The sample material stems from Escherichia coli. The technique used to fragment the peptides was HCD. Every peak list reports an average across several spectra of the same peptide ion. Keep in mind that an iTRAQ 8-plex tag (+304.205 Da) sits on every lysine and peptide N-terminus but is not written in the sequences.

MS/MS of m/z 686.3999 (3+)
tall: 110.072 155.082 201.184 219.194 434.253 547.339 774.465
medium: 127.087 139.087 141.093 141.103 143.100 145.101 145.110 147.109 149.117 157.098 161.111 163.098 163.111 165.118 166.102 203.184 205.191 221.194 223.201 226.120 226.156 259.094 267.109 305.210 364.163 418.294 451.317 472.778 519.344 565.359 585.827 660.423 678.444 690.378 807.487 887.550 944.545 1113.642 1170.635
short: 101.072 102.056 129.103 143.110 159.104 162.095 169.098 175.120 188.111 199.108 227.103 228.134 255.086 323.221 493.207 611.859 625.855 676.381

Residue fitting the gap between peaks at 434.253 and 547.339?
The spacing of 113.086 matches leucine or isoleucine (L/I), whose residue mass is 113.084.

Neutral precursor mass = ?
That works out to 2056.178 Da: (m/z − 1.00728) × 3.

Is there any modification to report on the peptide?
No reportable modification.

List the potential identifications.
EILNLPEHELNK, 99%

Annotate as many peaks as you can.
102.06: E immonium
110.07: H immonium
199.11: PE-CO internal
227.10: PE internal
228.13: LN internal
267.11: EH internal
305.21: intact tag
364.16: PEH internal
434.25: b1
451.32: y1
472.78: y5++
493.21: PEHE internal
519.34: a2
547.34: b2
565.36: y2
585.83: y7++
625.86: b8++
660.42: b3
678.44: y3
690.38: b9++
774.47: b4
807.49: y4
887.55: b5
944.55: y5
1113.64: b7
1170.64: y7

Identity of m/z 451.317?
Peak at m/z 451.317, assigned y1: the last residue (K), charge 1+.

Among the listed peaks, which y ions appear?
y1, y2, y3, y4, y5 and y7.

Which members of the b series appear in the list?
b1, b2, b3, b4, b5, b7, b8 and b9.

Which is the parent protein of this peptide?
Oligopeptide transport ATP-binding protein OppD (oppD, P76027), residues 89 to 100.